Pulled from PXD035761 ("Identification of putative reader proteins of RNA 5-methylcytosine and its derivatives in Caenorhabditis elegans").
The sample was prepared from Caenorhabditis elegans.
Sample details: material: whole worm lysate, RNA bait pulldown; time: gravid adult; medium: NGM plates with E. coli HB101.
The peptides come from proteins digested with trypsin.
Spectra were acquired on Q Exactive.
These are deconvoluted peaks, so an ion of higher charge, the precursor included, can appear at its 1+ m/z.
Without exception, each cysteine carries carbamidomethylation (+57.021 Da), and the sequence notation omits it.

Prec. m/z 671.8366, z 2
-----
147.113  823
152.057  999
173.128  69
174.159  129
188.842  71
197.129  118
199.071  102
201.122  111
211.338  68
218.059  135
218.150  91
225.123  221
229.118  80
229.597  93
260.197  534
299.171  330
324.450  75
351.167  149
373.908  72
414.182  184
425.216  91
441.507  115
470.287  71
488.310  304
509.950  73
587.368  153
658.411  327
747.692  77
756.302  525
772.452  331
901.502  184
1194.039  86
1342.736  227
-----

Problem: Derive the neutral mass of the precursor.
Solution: It is 1341.659 Da, since (m/z − 1.00728) × 2 gives that value.

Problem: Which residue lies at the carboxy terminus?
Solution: Lysine, K.

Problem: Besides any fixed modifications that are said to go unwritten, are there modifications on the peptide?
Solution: Yes. On the peptide: cyclisation to pyroglutamate on the N-terminus.

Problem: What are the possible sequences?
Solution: (-17.03)-QLGCENAVEVIK, very strong

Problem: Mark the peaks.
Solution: 147.113 [y1]; 260.197 [y2]; 488.310 [y4]; 587.368 [y5]; 658.411 [y6]; 772.452 [y7]; 901.502 [y8]; 225.123 [b2]; 756.302 [b7]; 197.129 [a2]; 201.122 [int(VE-CO)]; 218.059 [int(GC)]; 229.118 [int(VE)]